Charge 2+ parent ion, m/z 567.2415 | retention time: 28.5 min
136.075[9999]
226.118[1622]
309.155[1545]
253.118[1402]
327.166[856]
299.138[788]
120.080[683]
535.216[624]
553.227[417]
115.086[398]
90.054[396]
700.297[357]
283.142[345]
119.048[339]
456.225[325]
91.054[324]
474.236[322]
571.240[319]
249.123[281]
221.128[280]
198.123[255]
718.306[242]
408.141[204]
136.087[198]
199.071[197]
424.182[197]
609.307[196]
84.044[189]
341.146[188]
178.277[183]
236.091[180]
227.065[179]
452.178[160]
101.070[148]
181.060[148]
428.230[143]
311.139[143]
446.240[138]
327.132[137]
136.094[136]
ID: EDPQTFYYA
How sure: 0.99
Modifications: none
Formula: C53H68N10O18
Calculated mass: 1132.4713 Da
Precursor error: -2.5 ppm
Matched intensity: 84%
Cleavages seen: 4 of 8
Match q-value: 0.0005
Source protein: Serotransferrin (TF, P02787)
Organism: Homo sapiens
Termini: one end was not made by the enzyme
Order taken from the database: E1-T5
Ions assigned: imm(Y) 136.075, int(PQ) 226.118, int(PQT-H2O) 309.155, y(2) 253.118, int(PQT) 327.166, int(YY-CO) 299.138, imm(F) 120.080, b(5)-H2O 553.227, y(1) 90.054, b(6)-H2O 700.297, int(FY-CO) 283.142, int(PQTF) 474.236, b(5) 571.240, int(TF) 249.123, int(TF-CO) 221.128, int(PQ-CO) 198.123, b(6) 718.306, imm(E-H2O) 84.044, int(DPQ) 341.146, b(2)-H2O 227.065, b(4)-H2O 452.178, imm(Q) 101.070, int(FY) 311.139, int(YY) 327.132

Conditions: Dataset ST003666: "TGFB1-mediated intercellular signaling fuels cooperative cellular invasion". The sample under study is from Homo sapiens. Sample details: material: conditioned medium; strain: leader subpopulation. Protease used: trypsin. For these measurements the instrument was Thermo Orbitrap Fusion Lumos Tribrid and fragmentation was done by HCD.